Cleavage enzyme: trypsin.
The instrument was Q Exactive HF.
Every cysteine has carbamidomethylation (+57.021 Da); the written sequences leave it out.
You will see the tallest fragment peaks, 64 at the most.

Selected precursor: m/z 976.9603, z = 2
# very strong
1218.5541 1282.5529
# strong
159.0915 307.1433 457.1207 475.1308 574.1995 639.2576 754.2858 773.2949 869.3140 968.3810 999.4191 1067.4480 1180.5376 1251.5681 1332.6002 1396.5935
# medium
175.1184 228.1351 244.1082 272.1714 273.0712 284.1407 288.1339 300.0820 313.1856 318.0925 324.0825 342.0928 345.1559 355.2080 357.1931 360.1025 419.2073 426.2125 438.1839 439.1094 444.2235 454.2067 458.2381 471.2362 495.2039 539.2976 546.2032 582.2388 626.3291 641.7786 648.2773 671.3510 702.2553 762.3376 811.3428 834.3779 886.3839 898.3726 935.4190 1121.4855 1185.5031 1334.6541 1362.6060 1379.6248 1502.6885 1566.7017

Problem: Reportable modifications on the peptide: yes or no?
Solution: Yes, list oxidation on M14.

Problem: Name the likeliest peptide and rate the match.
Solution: VTWGLNPWTSYNDM(ox)PR
How sure: 90%
Alternatives: -

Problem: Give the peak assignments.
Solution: 175.1184 is y1 +R | 272.1714 is y2 +P | 419.2073 is y3 +M(ox) | 648.2773 is y5 +ND | 811.3428 is y6 +Y | 898.3726 is y7 +S | 999.4191 is y8 +T | 1185.5031 is y9 +W | 1282.5529 is y10 +P | 641.7786 is y10^2 | 1396.5935 is y11 +N | 1566.7017 is y13 +GL | 444.2235 is b4 | 671.3510 is b6 +LN | 355.2080 is y3-CH4SO | 834.3779 is y7-CH4SO | 935.4190 is y8-CH4SO | 1218.5541 is y10-CH4SO | 1332.6002 is y11-CH4SO | 426.2125 is b4-H2O | 539.2976 is b5-H2O | 345.1559 is int(TWG) | 357.1931 is int(WGL) | 458.2381 is int(TWGL) | 471.2362 is int(WGLN) | 159.0915 is Imm-W

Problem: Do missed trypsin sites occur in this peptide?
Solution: Count: 0.

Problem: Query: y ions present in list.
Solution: y1, y2, y3, y5, y6, y7, y8, y9, y10, y11 and y13.

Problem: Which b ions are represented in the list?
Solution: b4 and b6.

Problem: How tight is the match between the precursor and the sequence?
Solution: Computed m/z 976.9516, giving +8.9 ppm error.